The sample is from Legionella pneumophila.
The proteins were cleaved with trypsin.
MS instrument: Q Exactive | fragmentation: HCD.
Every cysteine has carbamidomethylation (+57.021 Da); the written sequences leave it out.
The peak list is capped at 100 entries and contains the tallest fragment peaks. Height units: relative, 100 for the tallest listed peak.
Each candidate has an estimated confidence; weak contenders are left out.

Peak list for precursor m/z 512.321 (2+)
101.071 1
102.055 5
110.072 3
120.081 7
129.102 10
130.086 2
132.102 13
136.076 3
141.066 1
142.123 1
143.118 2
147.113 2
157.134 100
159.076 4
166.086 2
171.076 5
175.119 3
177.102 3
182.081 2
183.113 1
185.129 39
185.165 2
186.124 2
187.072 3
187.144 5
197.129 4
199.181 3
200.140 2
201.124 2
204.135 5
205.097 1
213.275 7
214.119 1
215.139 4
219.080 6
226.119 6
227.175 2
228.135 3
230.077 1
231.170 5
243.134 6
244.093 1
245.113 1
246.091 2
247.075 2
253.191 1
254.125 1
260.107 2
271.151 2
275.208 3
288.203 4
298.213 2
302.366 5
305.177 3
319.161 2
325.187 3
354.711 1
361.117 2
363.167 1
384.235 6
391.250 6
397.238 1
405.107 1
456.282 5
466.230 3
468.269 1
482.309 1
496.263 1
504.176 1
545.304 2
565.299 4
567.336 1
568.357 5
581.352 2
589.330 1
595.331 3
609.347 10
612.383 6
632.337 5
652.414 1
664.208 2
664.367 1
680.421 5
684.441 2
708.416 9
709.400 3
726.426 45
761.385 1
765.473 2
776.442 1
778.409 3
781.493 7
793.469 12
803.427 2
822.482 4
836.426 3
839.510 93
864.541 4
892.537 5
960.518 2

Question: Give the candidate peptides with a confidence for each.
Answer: AIINRPQVL (confidence 99%)

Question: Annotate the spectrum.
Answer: Q immonium = 101.071 | y1 = 132.102 | a2 = 157.134 | b2 = 185.129 | internal-II-CO = 199.181 | internal-IN-CO = 200.140 | internal-PQ = 226.119 | internal-II = 227.175 | internal-IN = 228.135 | y2 = 231.170 | internal-NR = 271.151 | b3 = 298.213 | internal-PQV = 325.187 | internal-INR = 384.235 | b7²⁺ = 397.238 | y4 = 456.282 | internal-NRPQ = 496.263 | b5 = 568.357 | y5 = 612.383 | y6-NH3 = 709.400 | y6 = 726.426 | a7 = 765.473 | b7-NH3 = 776.442 | b7 = 793.469 | y7-NH3 = 822.482 | y7 = 839.510 | a8 = 864.541 | b8 = 892.537